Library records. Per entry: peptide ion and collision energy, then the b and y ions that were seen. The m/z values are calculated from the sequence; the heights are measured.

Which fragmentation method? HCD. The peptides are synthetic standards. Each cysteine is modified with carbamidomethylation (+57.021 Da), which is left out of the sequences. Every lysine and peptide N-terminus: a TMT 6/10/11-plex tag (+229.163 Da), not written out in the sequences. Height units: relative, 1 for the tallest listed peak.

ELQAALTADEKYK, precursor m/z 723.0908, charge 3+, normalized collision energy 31
359.213 [0.20] b1
376.276 [0.13] y1
448.802 [0.19] y3++
472.297 [0.12] b2
513.323 [1.00] y4++
539.339 [0.10] y2
570.837 [0.09] y5++
600.355 [0.15] b3
606.355 [0.07] y6++
656.879 [0.12] y7++
671.393 [0.14] b4
713.421 [0.10] y8++
742.430 [0.16] b5
748.940 [0.13] y9++
784.458 [0.18] y10++
814.967 [0.12] b11++
848.488 [0.17] y11++
855.514 [0.10] b6
896.498 [0.09] b12++
905.030 [0.22] y12++
956.561 [0.05] b7
1025.640 [0.03] y4
1027.599 [0.02] b8
1140.667 [0.05] y5
1142.625 [0.30] b9
1211.704 [0.04] y6
1271.668 [0.05] b10
1312.751 [0.04] y7
1425.835 [0.02] y8
1496.872 [0.01] y9

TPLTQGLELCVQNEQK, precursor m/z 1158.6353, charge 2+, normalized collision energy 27
331.218 [1.00] b1
376.276 [0.71] y1
504.334 [0.37] y2
541.355 [0.21] b3
633.377 [0.23] y3
642.402 [0.23] b4
747.420 [0.26] y4
770.461 [0.27] b5
827.482 [0.24] b6
875.478 [0.24] y5
940.567 [0.19] b7
974.547 [0.26] y6
993.530 [0.36] y15++
1069.609 [0.45] b8
1134.578 [0.64] y7
1182.693 [0.24] b9
1247.661 [0.44] y8
1342.724 [0.21] b10
1376.704 [0.34] y9
1546.810 [0.41] y11
1674.868 [0.11] y12
1683.894 [0.09] b13
1775.916 [0.20] y13
1986.053 [0.34] y15

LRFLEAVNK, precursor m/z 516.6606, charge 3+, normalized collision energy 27
245.663 [0.04] y2++
250.181 [0.11] b2++
295.197 [0.04] y3++
323.716 [0.09] b3++
376.276 [0.30] y1
380.258 [0.07] b4++
444.779 [0.65] b5++
480.297 [0.33] b6++
490.319 [1.00] y2
529.832 [0.47] b7++
586.853 [0.11] b8++
589.387 [0.31] y3
660.424 [0.45] y4
789.467 [0.05] y5
888.550 [0.06] b5

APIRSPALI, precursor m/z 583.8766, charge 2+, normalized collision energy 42
132.102 [0.11] y1
245.186 [0.23] y2
301.207 [1.00] b1
334.226 [0.62] b4++
377.742 [0.19] b5++
398.260 [0.11] b2
413.276 [0.13] y4
426.269 [0.08] b6++
461.787 [0.28] b7++
500.308 [0.05] y5
511.344 [0.35] b3
518.329 [0.16] b8++
656.409 [0.06] y6
667.445 [0.03] b4
754.477 [0.07] b5
769.493 [0.02] y7
851.530 [0.03] b6
866.546 [0.54] y8
922.567 [0.05] b7
1035.651 [0.02] b8

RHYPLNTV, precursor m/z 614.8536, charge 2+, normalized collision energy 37
110.071 [0.02] H immonium
118.086 [0.03] y1
219.134 [0.16] y2
333.177 [0.04] y3
386.271 [0.19] b1
392.227 [0.38] b4++
448.769 [0.36] b5++
505.790 [1.00] b6++
523.330 [0.15] b2
543.314 [0.20] y5
556.314 [0.19] b7++
686.394 [0.24] b3
706.377 [0.03] y6
843.436 [0.02] y7
896.530 [0.09] b5
1010.573 [0.10] b6

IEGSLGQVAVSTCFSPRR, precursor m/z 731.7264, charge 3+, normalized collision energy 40
175.119 [0.49] y1
214.640 [0.04] y3++
258.156 [0.02] y4++
331.220 [0.02] y2
331.690 [0.02] y5++
343.254 [0.28] b1
411.706 [0.02] y6++
428.273 [0.05] y3
462.229 [0.05] y7++
472.297 [0.20] b2
505.745 [0.07] y8++
515.305 [0.04] y4
529.318 [0.13] b3
555.280 [0.05] y9++
590.798 [0.08] y10++
616.350 [0.78] b4
640.332 [0.02] y11++
662.373 [0.06] y5
729.434 [0.60] b5
732.872 [0.04] y13++
786.456 [0.59] b6
822.404 [0.05] y6
861.441 [0.10] y16++
914.514 [1.00] b7
923.452 [0.07] y7
925.963 [0.07] y17++
1010.030 [0.07] b17++
1010.484 [0.21] y8
1013.583 [0.16] b8
1084.620 [0.15] b9
1109.552 [0.09] y9
1180.589 [0.11] y10
1183.688 [0.03] b10
1279.658 [0.03] y11